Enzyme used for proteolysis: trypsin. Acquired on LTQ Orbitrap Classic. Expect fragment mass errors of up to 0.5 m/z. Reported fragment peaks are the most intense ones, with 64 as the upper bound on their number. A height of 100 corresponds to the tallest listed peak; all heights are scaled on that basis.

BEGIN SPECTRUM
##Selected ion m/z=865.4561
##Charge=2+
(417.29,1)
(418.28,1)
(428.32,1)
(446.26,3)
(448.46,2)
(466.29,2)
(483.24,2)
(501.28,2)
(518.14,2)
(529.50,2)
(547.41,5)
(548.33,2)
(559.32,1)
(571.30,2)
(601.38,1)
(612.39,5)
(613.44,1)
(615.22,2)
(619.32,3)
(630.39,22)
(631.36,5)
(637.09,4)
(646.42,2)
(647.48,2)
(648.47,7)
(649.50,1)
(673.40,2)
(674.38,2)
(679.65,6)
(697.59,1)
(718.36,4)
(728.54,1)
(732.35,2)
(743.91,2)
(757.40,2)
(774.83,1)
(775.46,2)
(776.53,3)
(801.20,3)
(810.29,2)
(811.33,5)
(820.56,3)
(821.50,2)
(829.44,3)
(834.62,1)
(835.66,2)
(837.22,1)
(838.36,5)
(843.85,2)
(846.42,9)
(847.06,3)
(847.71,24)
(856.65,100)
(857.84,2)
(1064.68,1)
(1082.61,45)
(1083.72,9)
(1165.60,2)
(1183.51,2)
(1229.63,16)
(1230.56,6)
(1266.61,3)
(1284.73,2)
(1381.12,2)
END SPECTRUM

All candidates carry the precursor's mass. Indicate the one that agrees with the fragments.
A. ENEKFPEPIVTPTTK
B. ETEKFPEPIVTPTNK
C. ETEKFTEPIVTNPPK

Answer: A, ENEKFPEPIVTPTTK. A count of matched b and y ions gives 15 for A, 3 for B and 3 for C.

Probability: 0.99
Fragment ions: 1082.61 [y10]; 630.39 [b5-18]; 1229.63 [y11]; 1083.72 [y10 iso1]; 846.42 [a7]; 648.47 [b5]; 679.65 [y12^2+]; 1230.56 [y11 iso1]; 547.41 [y5]; 801.20 [y14^2+]; 1266.61 [b11-18]; 446.26 [y4]; 1183.51 [b10]; 483.24 [b4-18]; 501.28 [b4]; 649.50 [b5 iso1]